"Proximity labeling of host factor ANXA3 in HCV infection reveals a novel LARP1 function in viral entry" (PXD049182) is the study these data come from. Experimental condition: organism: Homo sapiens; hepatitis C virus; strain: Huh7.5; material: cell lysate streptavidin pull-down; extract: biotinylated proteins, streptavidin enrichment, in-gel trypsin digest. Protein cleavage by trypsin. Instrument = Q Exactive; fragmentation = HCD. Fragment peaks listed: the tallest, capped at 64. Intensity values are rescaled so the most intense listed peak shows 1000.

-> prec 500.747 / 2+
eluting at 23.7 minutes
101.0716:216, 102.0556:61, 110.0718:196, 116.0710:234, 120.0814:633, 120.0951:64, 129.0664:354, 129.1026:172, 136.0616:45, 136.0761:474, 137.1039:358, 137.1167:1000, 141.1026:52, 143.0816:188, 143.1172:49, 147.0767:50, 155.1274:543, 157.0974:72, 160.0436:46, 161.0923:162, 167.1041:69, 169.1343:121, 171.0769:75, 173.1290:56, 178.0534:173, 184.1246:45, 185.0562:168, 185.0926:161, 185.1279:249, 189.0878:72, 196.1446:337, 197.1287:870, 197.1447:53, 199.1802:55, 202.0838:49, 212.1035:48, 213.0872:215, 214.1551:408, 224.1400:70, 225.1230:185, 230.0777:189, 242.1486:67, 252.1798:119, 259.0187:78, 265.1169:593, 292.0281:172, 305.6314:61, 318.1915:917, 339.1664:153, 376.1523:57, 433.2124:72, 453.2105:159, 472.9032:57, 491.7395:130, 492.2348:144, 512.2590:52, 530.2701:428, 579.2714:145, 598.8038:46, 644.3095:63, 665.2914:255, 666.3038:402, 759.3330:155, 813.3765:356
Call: QIDNPDYK[Label:13C(6)15N(2)]
Certainty: near certain, 99%
Matched intensity: 41% | Bond coverage: 6 of 7 | Protein: Calreticulin (CALR, P27797) | Location: 279-286 | Order taken from the database: Q1-I2
Matched peaks:
y1	155.13
y2	318.19
y3	433.21
y4	530.27
y5	644.31
y6	759.33
b2	242.15
y1-H2O	137.12
y4-H2O	512.26
b2-H2O	224.14
b2-NH3	225.12
b3-H2O	339.17
b4-H2O	453.21
b6-H2O	665.29
a1	101.07
a2	214.16
precursor-H2O(2+)	491.74
precursor-NH3(2+)	492.23
Imm-Y	136.08